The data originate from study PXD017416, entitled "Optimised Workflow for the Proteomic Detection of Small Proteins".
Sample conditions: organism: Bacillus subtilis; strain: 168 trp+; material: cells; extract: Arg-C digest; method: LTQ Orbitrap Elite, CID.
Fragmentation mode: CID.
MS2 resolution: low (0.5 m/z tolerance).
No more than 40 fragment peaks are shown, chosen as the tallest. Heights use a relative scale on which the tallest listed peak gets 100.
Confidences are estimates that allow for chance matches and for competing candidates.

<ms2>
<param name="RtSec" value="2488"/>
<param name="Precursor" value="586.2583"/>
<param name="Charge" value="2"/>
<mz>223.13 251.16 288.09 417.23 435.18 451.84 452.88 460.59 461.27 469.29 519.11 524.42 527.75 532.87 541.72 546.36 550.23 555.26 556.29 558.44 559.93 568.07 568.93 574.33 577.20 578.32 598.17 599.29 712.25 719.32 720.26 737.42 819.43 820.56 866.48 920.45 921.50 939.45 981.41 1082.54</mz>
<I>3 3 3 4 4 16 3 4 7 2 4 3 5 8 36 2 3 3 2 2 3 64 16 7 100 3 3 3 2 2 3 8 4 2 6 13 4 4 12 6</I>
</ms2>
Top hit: ITGTSNYEDTA
Probability correct: 99%
Modifications: none; Elemental formula: C48H74N12O22; Calculated monoisotopic mass: 1170.5041 Da; Share of listed intensity explained: 42%; Cleavages seen: 6 of 10; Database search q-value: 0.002; Precursor neutral mass: 1170.502 Da; Cleavage: one end was not made by the enzyme
Labelled peaks: precursor-H2O^2 (577.20) | b9 (981.41) | b7 (737.42) | b6 (574.33) | b8 (866.48) | b10 (1082.54) | y4 (435.18) | y9-H2O (939.45) | y4-H2O (417.23) | y3-H2O (288.09) | a6 (546.36) | b7-H2O (719.32) | y6 (712.25)